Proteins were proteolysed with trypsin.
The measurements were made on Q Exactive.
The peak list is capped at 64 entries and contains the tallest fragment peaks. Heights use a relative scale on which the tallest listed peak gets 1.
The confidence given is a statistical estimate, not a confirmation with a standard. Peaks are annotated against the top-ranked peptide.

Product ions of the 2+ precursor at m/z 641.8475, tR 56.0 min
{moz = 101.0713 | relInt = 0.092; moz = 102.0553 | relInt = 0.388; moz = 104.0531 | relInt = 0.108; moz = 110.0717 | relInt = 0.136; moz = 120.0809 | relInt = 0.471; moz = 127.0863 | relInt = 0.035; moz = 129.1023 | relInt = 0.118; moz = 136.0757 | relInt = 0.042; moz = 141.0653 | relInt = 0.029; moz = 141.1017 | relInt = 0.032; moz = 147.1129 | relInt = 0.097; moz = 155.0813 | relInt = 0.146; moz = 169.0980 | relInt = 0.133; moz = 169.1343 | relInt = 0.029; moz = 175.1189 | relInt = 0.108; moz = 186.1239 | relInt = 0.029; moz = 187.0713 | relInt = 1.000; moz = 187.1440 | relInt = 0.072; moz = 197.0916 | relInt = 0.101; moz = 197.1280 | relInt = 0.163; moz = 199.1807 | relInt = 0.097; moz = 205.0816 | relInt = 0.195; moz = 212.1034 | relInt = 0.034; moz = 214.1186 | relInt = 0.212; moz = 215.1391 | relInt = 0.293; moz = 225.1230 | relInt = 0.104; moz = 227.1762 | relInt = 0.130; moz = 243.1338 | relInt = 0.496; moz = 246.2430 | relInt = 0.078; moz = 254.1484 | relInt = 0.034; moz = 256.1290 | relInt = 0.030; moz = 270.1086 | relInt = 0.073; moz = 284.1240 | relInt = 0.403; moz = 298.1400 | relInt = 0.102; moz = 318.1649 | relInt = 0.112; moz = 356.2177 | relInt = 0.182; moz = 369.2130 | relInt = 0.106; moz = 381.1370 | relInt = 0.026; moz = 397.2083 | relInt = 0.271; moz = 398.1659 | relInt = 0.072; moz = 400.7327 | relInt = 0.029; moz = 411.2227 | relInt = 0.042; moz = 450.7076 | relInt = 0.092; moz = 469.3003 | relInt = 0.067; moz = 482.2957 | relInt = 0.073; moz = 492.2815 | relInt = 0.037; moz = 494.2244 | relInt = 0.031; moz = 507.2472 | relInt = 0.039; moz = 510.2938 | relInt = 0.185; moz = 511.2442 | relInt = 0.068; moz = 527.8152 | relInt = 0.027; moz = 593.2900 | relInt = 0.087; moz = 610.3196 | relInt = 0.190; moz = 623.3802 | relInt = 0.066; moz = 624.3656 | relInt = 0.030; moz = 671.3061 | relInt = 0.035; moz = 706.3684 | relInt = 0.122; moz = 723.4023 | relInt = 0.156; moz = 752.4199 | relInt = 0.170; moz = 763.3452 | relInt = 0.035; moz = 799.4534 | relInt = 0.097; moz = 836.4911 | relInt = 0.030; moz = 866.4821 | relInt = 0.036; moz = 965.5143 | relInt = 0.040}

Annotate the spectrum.
205.0816 [y2 +EG], 318.1649 [y3 +I], 214.1186 [b2 +VN], 610.3196 [b6], 723.4023 [b7 +L], 836.4911 [b8 +I], 187.0713 [y2-H2O], 197.0916 [b2-NH3], 593.2900 [b6-NH3], 706.3684 [b7-NH3], 186.1239 [a2], 284.1240 [PGE internal], 356.2177 [EIL internal], 397.2083 [PGEI internal], 398.1659 [NPGE internal], 469.3003 [EILI internal], 510.2938 [PGEIL internal], 102.0553 [imm E]

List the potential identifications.
VNPGEILIEIEG, probability 99%

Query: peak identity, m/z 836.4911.
It is b8 at m/z 836.4911: the first 8 residues (VNPGEILI), charge 1+.

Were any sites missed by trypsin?
None were missed.

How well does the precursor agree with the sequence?
Theory gives m/z 641.8481; the error is then -0.9 ppm.

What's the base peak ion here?
m/z: 187.0713 | Ion: y2-H2O | Description: the last 2 residues (EG), charge 1+ after loss of water